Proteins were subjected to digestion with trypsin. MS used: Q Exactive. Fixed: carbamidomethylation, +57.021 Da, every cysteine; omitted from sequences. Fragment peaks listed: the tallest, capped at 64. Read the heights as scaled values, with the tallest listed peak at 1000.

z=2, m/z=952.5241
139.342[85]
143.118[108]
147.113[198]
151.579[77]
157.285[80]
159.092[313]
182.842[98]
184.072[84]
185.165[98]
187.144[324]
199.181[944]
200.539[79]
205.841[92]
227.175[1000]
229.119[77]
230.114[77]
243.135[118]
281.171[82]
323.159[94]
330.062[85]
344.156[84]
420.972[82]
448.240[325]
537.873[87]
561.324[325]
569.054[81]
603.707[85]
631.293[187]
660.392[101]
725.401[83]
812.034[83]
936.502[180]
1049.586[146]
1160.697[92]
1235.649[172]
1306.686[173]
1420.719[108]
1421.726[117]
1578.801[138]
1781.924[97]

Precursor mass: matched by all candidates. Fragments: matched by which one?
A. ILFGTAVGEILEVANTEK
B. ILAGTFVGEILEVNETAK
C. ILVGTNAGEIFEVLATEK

Select C (ILVGTNAGEIFEVLATEK).

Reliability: 99%
Peaks accounted for:
* 147.113 = y1
* 448.240 = y4
* 561.324 = y5
* 660.392 = y6
* 936.502 = y8
* 1049.586 = y9
* 1235.649 = y11
* 1306.686 = y12
* 1420.719 = y13
* 1578.801 = y15
* 227.175 = b2
* 199.181 = a2
* 229.119 = int(EV)
* 243.135 = int(EI)
* 344.156 = int(GTNA)
* 1421.726 = y13+i